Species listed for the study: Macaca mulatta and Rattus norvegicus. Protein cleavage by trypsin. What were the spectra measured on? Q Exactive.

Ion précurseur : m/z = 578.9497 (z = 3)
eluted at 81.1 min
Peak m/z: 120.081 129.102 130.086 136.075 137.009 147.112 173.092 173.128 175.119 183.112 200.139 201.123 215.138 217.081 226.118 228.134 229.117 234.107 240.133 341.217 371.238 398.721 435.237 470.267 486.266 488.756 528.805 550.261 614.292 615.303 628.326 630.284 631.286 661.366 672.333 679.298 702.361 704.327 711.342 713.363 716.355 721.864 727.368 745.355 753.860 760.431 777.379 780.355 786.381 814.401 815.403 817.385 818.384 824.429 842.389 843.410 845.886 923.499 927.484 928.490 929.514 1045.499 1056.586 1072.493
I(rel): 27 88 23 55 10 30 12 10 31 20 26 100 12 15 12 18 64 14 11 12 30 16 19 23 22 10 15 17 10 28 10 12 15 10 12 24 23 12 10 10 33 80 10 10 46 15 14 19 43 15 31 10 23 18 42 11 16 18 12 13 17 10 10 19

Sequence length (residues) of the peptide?
The peptide is 14 residues long.

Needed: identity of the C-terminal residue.
R, that is, arginine.

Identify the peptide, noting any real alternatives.
VEVERDNLTEDIM[Oxidation]R (near certain)

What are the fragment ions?
mz,ion
175.119,y1
201.123,a2
229.117,b2
371.238,y3-CH4SO
435.237,y3
486.266,y4-CH4SO
550.261,y4
615.303,y5-CH4SO
631.286,y10-NH3++
672.333,y11-CH4SO++
679.298,y5
704.327,y11++
716.355,y6-CH4SO
721.864,y12-CH4SO++
745.355,y12-NH3++
753.860,y12++
780.355,y6
786.381,y13-CH4SO++
814.401,a7
818.384,y13++
842.389,b7

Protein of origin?
Vimentin (VIM, G7N1N6, Macaca mulatta), residues 171 to 184.

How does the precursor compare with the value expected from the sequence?
Calculated m/z: 578.9491; error: +1.1 ppm.